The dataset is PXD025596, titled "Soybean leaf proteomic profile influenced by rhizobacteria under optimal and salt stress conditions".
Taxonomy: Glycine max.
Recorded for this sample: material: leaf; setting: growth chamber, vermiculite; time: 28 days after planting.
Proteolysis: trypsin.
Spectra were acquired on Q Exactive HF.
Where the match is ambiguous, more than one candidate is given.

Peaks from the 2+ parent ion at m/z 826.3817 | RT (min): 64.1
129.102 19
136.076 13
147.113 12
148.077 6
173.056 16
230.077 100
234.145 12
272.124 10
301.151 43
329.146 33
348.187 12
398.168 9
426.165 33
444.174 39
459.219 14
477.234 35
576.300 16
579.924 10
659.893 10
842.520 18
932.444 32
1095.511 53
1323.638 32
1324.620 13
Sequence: DGGVDIYNNQVENSK
How sure: 99%
Mods: none
Formula: C68H106N20O28
Theoretical neutral mass: 1650.7485 Da
Explained intensity: 89%
Cleavages seen: 11 of 14
Observed mass: 1650.749 Da
Residues whose order the peaks leave open: D1-G2, N8-Q10
Peak assignments:
- 230.08: b3
- 1095.51: y9
- 301.15: a4
- 444.17: b5
- 477.23: y4
- 329.15: b4
- 426.17: b5-H2O
- 932.44: y8
- 1323.64: y11
- 129.10: y1-H2O
- 173.06: b2
- 576.30: y5
- 459.22: y4-H2O
- 136.08: imm. Y
- 348.19: y3
- 234.15: y2
- 147.11: y1
- 272.12: internal GVD